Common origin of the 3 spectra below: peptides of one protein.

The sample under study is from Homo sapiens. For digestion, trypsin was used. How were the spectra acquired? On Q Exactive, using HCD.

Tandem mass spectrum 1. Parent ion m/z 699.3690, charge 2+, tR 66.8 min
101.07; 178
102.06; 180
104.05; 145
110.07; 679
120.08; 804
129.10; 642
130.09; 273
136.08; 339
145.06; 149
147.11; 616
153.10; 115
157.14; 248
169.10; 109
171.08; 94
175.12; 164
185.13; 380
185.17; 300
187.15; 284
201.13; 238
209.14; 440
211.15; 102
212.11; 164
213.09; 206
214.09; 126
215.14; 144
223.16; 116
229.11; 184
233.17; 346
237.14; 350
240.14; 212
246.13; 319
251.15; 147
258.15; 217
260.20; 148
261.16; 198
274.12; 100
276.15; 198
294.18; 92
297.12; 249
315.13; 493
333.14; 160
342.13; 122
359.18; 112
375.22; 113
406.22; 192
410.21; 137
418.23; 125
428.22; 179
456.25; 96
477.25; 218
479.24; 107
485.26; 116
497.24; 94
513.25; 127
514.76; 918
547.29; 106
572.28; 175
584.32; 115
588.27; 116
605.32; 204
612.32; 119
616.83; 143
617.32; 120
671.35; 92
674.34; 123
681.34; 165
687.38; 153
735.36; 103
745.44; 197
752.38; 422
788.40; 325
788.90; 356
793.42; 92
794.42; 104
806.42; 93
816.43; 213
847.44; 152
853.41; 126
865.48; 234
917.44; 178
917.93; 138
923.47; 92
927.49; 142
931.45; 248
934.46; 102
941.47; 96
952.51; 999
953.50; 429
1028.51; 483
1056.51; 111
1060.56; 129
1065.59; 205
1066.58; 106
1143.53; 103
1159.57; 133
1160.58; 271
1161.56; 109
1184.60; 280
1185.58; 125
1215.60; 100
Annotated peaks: 147.11: y1+ +K | 406.22: y3+ +MQ | 477.25: y4+ +A | 605.32: y5+ +Q | 752.38: y6+ +F | 865.48: y7+ +L | 952.51: y8+ +S | 1065.59: y9+ +I | 145.06: b2+ +SG | 333.14: b4+ +ST | 793.42: b8+ | 129.10: y1-H2O+ | 130.09: y1-NH3+ | 258.15: y2-NH3+ | 735.36: y6-NH3+ | 214.09: b3-H2O+ | 315.13: b4-H2O+ | 428.22: b5-H2O+ | 101.07: immonium Q | 104.05: immonium M | 120.08: immonium F
What it could be:
#1 SGSTISLFQAMQK: 0.99

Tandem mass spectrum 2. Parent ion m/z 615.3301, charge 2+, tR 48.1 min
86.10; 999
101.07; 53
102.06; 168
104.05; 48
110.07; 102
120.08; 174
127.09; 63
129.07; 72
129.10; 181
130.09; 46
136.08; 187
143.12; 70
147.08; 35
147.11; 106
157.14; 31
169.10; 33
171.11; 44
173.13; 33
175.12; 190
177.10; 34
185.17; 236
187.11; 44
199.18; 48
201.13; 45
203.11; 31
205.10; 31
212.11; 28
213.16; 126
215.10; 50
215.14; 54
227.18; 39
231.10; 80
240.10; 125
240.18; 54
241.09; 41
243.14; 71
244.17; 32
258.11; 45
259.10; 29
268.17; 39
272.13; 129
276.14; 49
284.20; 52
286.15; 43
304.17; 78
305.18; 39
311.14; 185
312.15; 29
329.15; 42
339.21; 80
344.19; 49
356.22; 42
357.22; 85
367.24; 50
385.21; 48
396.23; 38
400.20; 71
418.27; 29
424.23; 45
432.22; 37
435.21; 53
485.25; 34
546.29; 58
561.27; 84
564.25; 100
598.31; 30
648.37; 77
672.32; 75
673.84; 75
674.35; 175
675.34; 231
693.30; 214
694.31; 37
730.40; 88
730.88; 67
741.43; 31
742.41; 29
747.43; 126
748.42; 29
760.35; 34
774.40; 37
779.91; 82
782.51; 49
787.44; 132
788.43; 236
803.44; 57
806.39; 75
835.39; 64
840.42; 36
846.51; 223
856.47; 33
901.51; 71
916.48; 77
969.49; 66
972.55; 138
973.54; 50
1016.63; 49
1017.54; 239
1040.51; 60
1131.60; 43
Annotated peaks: 175.12: y1+ +R | 304.17: y2+ +E | 546.29: y4+ +EI | 675.34: y5+ +E | 788.43: y6+ +L | 901.51: y7+ +L | 972.55: y8+ +A | 258.11: b2+ +EQ | 329.15: b3+ +A | 240.10: b2-H2O+ | 241.09: b2-NH3+ | 311.14: b3-H2O+ | 424.23: b4-H2O+ | 102.06: a1+ | 356.22: int LLE | 86.10: immonium L/I | 101.07: immonium Q
What it could be:
#1 EQALLEEIER: 0.99

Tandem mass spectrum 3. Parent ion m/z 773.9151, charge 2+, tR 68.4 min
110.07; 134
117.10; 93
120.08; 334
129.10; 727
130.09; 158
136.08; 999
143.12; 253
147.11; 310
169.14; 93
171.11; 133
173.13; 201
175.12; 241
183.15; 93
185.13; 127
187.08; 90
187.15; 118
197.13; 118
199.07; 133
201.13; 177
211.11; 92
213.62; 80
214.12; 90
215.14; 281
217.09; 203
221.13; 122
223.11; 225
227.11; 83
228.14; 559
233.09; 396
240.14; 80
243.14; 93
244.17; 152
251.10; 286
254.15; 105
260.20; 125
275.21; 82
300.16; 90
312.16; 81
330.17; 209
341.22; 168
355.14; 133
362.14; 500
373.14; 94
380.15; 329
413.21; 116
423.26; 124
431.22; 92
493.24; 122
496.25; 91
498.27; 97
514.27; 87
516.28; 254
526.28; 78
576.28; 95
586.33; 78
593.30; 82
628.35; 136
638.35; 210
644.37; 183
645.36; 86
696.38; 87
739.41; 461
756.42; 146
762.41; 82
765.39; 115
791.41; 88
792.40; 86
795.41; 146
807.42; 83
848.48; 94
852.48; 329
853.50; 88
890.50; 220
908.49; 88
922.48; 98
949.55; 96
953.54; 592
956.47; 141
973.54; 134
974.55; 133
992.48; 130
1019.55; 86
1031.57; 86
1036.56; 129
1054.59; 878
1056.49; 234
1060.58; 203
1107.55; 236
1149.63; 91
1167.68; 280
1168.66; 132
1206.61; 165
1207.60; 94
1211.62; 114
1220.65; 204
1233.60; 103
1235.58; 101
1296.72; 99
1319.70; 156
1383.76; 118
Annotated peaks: 147.11: y1+ +K | 260.20: y2+ +I | 423.26: y3+ +Y | 638.35: y5+ +SQ | 739.41: y6+ +T | 852.48: y7+ +L | 953.54: y8+ +T | 1054.59: y9+ +T | 1167.68: y10+ +L | 1296.72: y11+ +E | 1383.76: y12+ +S | 251.10: b2+ +YS | 380.15: b3+ +E | 493.24: b4+ +L | 129.10: y1-H2O+ | 130.09: y1-NH3+ | 233.09: b2-H2O+ | 362.14: b3-H2O+ | 1107.55: b10-NH3+ | 223.11: a2+ | 765.39: precursor-NH3++ | 330.17: int SEL | 136.08: immonium Y
What it could be:
#1 YSELTTLTSQYIK: 0.99

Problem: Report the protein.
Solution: Plectin (PLEC, Q15149).